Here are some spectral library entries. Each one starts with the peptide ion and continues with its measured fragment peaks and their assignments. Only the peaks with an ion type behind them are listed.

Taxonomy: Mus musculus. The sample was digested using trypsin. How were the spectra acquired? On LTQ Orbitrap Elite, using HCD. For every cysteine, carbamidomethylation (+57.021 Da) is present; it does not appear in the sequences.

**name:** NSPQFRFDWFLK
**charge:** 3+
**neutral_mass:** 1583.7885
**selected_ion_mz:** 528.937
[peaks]
[692.365,999] = y(10)++
[174.088,291] = a(2)
[461.913,260] = y(10)+++
[523.266,189] = prec-NH3+++
[643.839,184] = y(9)++
[147.113,166] = y(1)
[202.083,157] = b(2)
[579.809,150] = y(8)++
[129.103,145] = y(1)-H2O
[120.081,132] = imm(F)
[735.881,128] = y(11)++
[522.935,112] = prec-H2O+++
[260.198,96] = y(2)
[593.345,87] = y(4)
[635.328,81] = y(9)-NH3++
[791.386,75] = int PQFRFD
[130.087,70] = y(1)-NH3
[683.850,68] = y(10)-NH3++
[506.276,42] = y(7)++
[159.092,42] = imm(W)
[407.266,34] = y(3)
[491.260,33] = y(11)+++ iso1
[490.925,27] = y(11)+++
[185.056,26] = b(2)-NH3
[184.072,22] = b(2)-H2O
//
Match confidence: high

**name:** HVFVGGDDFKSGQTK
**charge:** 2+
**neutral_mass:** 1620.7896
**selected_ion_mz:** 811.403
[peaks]
[209.140,999] = a(2)
[237.135,698] = b(2)
[1385.670,336] = y(13)
[366.193,309] = b(3)-H2O
[1139.537,261] = y(11)
[520.274,185] = y(5)
[384.203,147] = b(3)
[129.102,145] = y(1)-H2O
[795.438,108] = y(7)
[483.274,90] = b(4)
[1238.614,81] = y(12)
[648.367,69] = y(6)
[219.149,66] = int VF-CO
[1368.654,61] = y(13)-NH3
[247.142,57] = int VF
[910.462,57] = y(8)
[248.160,57] = y(2)
[1082.512,55] = y(10)
[120.081,49] = imm(F)
[433.242,49] = y(4)
[802.888,39] = prec-NH3++
[455.276,36] = a(4)
//
Match confidence: high

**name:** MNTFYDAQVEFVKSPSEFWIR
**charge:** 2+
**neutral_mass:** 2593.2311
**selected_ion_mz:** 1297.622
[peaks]
[1021.509,999] = y(8)
[1149.601,768] = y(9)
[934.477,744] = y(7)
[1524.782,597] = y(12)
[1395.734,439] = y(11)
[1623.844,422] = y(13)
[1248.669,391] = y(10)
[347.138,355] = b(3)
[175.118,302] = y(1)
[621.350,245] = y(4)
[1289.114,240] = prec-NH3++
[329.128,218] = b(3)-H2O
[246.090,207] = b(2)
[1752.911,197] = y(14) iso1
[911.974,182] = y(15)++
[476.196,181] = b(4)-H2O
[1823.941,175] = y(15) iso1
[1751.900,161] = y(14)
[826.313,146] = b(7)-NH3
[494.207,125] = b(4)
[1822.934,120] = y(15)
[1937.960,119] = y(16)
[843.330,118] = b(7)
[971.394,117] = b(8)
[466.213,113] = a(4)
[1070.458,108] = b(9)
[772.296,100] = b(6)
[1288.623,98] = prec-H2O++
[474.280,95] = y(3)
[1051.018,91] = y(17)++
[1506.770,91] = y(12)-H2O
[825.325,88] = b(7)-H2O
[1175.075,83] = y(19)++
[1053.441,82] = b(9)-NH3
[363.167,79] = int NTF
[1734.892,78] = y(14)-NH3
[249.123,77] = int TF
[1507.738,74] = y(12)-NH3
[754.284,73] = b(6)-H2O
[1660.779,73] = b(14)
[1124.562,63] = y(18)++
[478.190,61] = int YDAQ
[221.129,58] = int TF-CO
[755.277,57] = b(6)-NH3
[288.202,53] = y(2)
[876.467,52] = y(14)++
[953.375,52] = b(8)-H2O
[216.098,51] = int NT
[1733.903,51] = y(14)-H2O
[657.267,49] = b(5)
[969.487,48] = y(16)++
[1378.708,46] = y(11)-NH3
[837.431,44] = y(6)
[299.173,43] = int AQV
[1052.440,42] = b(9)-H2O
[315.127,41] = int DAQ
[120.081,41] = imm(F)
[376.187,40] = int VEF
[345.157,38] = int NTF-H2O
[640.246,38] = b(5)-NH3
//
Match confidence: high